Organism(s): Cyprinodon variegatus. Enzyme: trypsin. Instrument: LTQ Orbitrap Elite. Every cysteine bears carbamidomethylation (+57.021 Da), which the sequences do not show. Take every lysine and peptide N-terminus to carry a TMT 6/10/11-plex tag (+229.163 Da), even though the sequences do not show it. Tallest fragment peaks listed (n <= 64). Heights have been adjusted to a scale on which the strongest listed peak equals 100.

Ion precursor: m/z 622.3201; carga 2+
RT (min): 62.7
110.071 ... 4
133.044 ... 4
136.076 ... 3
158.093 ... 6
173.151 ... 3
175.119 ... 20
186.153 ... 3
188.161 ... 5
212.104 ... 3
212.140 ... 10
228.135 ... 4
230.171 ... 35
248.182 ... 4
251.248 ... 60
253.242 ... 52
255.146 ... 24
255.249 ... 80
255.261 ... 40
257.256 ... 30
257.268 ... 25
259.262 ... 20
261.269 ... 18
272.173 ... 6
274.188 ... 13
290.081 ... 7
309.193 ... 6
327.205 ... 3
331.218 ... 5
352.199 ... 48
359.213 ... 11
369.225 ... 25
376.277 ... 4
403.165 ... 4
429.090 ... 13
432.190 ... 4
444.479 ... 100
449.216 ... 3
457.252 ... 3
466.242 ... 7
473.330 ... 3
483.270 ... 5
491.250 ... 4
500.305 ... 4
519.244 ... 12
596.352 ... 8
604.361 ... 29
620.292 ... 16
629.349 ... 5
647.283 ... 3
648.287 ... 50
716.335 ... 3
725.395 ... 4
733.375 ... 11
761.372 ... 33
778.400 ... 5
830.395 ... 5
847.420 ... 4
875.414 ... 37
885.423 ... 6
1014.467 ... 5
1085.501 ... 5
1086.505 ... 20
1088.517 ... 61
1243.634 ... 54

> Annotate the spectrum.
175.12 -> y1 +R, 272.17 -> y2 +P, 369.23 -> y3 +P, 483.27 -> y4 +N, 596.35 -> y5 +L, 725.40 -> y6 +E, 885.42 -> y7 +C, 359.21 -> b1 +E, 519.24 -> b2 +C, 648.29 -> b3 +E, 761.37 -> b4 +L, 875.41 -> b5 +N, 158.09 -> y1-NH3, 255.15 -> y2-NH3, 352.20 -> y3-NH3, 466.24 -> y4-NH3, 331.22 -> a1, 491.25 -> a2, 620.29 -> a3, 733.38 -> a4, 847.42 -> a5, 1243.63 -> precursor, 403.17 -> internal-CEL, 133.04 -> C(cam) immonium, 230.17 -> whole tag

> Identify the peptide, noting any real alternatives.
ECELNPPR
Posterior probability: 0.99

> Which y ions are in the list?
y1, y2, y3, y4, y5, y6 and y7.

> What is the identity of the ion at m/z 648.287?
At m/z 648.287: b3, corresponding to the first 3 residues (ECE), charge 1+.

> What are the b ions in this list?
b1, b2, b3, b4 and b5.